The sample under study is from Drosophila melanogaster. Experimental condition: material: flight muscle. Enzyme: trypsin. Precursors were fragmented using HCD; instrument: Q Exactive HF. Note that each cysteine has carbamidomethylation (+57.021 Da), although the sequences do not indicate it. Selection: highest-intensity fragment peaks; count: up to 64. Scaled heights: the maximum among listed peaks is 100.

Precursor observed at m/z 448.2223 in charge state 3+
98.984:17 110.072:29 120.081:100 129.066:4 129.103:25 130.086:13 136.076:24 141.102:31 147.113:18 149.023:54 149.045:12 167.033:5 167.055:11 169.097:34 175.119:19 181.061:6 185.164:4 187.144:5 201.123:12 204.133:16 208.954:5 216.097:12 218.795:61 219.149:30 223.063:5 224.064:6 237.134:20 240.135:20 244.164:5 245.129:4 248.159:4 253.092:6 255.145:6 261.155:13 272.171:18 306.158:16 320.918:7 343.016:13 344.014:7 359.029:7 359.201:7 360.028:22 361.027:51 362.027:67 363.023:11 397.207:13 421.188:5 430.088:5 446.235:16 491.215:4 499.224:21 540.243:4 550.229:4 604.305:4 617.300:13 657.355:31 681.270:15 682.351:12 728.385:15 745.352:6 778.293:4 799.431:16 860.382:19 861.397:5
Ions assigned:
  110.07 imm H
  120.08 imm F
  175.12 y1
  219.15 a2
  255.15 y2-NH3
  272.17 y2
  359.20 y3
  446.24 y4
  499.22 y9²⁺
  540.24 y10-NH3²⁺
  617.30 y6
  745.35 y7
  860.38 y8
What it could be:
1. FVVHDQGNSSPR (confidence 0.99)
PTMs: none; Precursor error: +1.9 ppm; Intensity explained: 27%; Bond coverage: 8 of 11; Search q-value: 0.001; Protein match: Secretory 24CD, isoform C (Sec24CD, M9PC99); Position in protein: 461-472; Species: Drosophila melanogaster; Precursor neutral mass: 1341.645 Da